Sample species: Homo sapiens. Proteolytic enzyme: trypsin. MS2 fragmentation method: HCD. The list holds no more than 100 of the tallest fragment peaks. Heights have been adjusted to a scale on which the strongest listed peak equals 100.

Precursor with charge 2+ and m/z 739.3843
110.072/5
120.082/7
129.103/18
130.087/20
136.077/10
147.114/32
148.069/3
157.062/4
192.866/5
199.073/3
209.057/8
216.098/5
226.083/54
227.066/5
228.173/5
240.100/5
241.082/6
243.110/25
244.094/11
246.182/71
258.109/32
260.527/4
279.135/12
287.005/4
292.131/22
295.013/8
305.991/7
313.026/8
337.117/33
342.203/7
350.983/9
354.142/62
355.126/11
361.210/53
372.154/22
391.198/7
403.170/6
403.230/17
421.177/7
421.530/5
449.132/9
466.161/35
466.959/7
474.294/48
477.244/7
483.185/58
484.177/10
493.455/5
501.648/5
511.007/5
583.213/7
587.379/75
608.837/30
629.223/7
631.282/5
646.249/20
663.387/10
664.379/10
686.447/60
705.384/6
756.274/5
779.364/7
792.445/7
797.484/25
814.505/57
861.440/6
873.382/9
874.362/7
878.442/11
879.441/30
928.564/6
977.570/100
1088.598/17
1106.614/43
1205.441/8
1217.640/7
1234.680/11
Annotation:
147.114,y1
246.182,y2
361.210,y3
474.294,y4
587.379,y5
686.447,y6
814.505,y7
977.570,y8
1106.614,y9
1234.680,y10
244.094,b2
372.154,b3
129.103,y1-H2O
130.087,y1-NH3
228.173,y2-H2O
797.484,y7-NH3
1088.598,y9-H2O
1217.640,y10-NH3
608.837,y10-H2O^2
226.083,b2-H2O
227.066,b2-NH3
354.142,b3-H2O
355.126,b3-NH3
483.185,b4-H2O
646.249,b5-H2O
873.382,b7-H2O
874.362,b7-NH3
216.098,a2
240.100,QE-H2O internal
243.110,NQ internal
258.109,QE internal
292.131,YQ internal
342.203,LLD internal
391.198,YQV internal
421.177,QEY internal
136.077,Imm-Y
Suggested sequence: Q(+0.98)NQEYQVLLDVK (prob. 0.85) or QN(+0.98)QEYQVLLDVK (prob. 0.15)
Calculated monoisotopic mass: 1476.7460 Da
Error: +5.4 ppm
Explained intensity: 74%
Bond coverage: 10 of 11
Residues the ladder does not order: Q1-N2